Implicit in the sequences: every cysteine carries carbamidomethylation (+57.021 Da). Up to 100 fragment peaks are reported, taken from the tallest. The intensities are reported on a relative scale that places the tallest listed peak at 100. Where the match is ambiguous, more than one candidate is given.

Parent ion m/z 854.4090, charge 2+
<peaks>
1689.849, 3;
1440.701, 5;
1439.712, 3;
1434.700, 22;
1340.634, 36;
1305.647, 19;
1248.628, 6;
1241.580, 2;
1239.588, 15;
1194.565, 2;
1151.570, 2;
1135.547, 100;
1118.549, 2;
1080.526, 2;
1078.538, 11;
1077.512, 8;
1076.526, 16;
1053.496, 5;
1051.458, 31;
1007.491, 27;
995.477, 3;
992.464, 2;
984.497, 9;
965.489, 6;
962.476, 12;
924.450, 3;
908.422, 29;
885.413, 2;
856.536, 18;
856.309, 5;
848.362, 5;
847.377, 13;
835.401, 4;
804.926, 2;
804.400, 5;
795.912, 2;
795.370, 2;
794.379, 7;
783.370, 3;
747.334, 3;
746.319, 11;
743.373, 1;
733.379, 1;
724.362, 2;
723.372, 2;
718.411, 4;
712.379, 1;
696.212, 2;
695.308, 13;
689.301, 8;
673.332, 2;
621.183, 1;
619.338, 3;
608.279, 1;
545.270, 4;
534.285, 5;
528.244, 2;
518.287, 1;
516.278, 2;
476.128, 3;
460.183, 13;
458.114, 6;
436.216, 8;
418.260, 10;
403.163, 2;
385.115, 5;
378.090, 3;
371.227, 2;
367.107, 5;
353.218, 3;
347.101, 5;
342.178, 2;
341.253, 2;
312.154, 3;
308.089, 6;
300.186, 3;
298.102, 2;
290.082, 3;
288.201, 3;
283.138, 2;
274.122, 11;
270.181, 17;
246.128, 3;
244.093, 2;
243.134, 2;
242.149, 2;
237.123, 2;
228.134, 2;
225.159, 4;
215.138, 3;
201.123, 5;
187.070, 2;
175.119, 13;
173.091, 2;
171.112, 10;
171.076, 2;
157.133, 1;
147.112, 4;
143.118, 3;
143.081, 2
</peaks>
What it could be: {"LCEGIGAVNVCVSSSR": "near certain"}
Mods: only the fixed ones | Monoisotopic mass: 1706.8080 Da | Mass error: -2.7 ppm | Intensity explained: 45% | Bond coverage: 11 of 15 | From protein: Keratin, type II cuticular Hb1 (KRT81, Q14533) | Precursor neutral mass: 1706.803 Da
What each peak is:
mz,ion
143.118,GI-CO internal
171.112,GI internal
175.119,y1
187.070,EG internal
228.134,GIG internal
242.149,IGA internal
246.128,a2
274.122,b2
290.082,CE internal
342.178,GAVN internal
347.101,CEG internal
403.163,b3
436.216,y4
460.183,b4
695.308,y6
794.379,y7
908.422,y8
1007.491,y9
1078.538,y10
1135.547,y11
1248.628,y12
1305.647,y13
1434.700,y14

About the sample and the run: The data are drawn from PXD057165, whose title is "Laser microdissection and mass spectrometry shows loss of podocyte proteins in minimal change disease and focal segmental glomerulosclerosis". Sample source (organism): Homo sapiens. Sample conditions: material: kidney glomeruli (laser-microdissected, FFPE biopsy); clinical group: primary focal segmental glomerulosclerosis. Cleaved with trypsin. The spectra were recorded on Q Exactive.